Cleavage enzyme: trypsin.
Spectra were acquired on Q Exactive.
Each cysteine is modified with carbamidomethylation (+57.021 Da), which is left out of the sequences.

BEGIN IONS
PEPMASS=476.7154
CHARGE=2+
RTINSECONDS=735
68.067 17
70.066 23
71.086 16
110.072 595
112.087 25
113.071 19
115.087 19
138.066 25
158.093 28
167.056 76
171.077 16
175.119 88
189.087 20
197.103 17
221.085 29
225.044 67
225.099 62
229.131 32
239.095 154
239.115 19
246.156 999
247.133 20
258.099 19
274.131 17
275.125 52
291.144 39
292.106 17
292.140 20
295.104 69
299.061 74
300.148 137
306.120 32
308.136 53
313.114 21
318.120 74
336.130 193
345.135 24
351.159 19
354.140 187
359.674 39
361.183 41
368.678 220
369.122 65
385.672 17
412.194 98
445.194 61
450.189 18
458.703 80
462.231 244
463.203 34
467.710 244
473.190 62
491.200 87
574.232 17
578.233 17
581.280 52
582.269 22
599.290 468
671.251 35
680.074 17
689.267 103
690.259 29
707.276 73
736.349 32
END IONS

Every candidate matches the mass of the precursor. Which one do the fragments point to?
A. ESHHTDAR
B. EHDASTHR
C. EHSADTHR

Selected: A, ESHHTDAR. Tally of matched b and y ions: 12 for A, 2 for B and 5 for C.

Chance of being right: 99%
Interpreted peaks: imm H (110.072) | imm R-NH3 (112.087) | y1-NH3 (158.093) | y1 (175.119) | a2 (189.087) | internal SH-CO (197.103) | internal SH (225.099) | y2-NH3 (229.131) | internal HT (239.115) | y2 (246.156) | internal HH (275.125) | y5-H2O^2 (291.144) | y5^2 (300.148) | b3-H2O (336.130) | b6-H2O^2 (345.135) | b3 (354.140) | y6-H2O^2 (359.674) | y3 (361.183) | y6^2 (368.678) | y7^2 (412.194) | y4 (462.231) | a4 (463.203) | prec-H2O^2 (467.710) | b4-H2O (473.190) | b4 (491.200) | b5-H2O (574.232) | y5-H2O (581.280) | y5 (599.290) | b6-H2O (689.267) | b6 (707.276) | y6 (736.349)